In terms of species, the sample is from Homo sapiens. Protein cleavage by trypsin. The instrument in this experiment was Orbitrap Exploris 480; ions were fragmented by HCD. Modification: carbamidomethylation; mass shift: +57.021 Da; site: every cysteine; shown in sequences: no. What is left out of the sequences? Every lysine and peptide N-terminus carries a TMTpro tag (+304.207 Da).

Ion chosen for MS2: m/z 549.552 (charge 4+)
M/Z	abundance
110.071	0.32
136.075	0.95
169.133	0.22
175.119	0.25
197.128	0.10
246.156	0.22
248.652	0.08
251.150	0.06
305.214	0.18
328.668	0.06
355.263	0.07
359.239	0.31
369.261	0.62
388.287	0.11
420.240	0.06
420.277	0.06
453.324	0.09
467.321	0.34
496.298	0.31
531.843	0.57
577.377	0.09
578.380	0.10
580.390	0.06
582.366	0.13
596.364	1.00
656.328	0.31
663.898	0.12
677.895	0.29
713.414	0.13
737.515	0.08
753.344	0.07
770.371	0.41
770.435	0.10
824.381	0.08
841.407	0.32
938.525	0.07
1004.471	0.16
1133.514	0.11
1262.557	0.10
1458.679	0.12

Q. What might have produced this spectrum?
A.
- KPVEEYANCHLAR	99%

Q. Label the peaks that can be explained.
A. 110.071 -> immonium H, 136.075 -> immonium Y, 169.133 -> int PV-CO, 175.119 -> y1, 197.128 -> int PV, 246.156 -> y2, 248.652 -> y4++, 251.150 -> int HL, 305.214 -> whole tag, 328.668 -> y5++, 359.239 -> y3, 369.261 -> b1++, 467.321 -> b3++, 496.298 -> y4, 531.843 -> b4++, 596.364 -> b5++, 656.328 -> y5, 677.895 -> b6++, 713.414 -> b7++, 737.515 -> b1, 753.344 -> y6-NH3, 770.371 -> y6, 770.435 -> b8++, 824.381 -> y7-NH3, 841.407 -> y7, 1004.471 -> y8, 1133.514 -> y9, 1262.557 -> y10, 1458.679 -> y12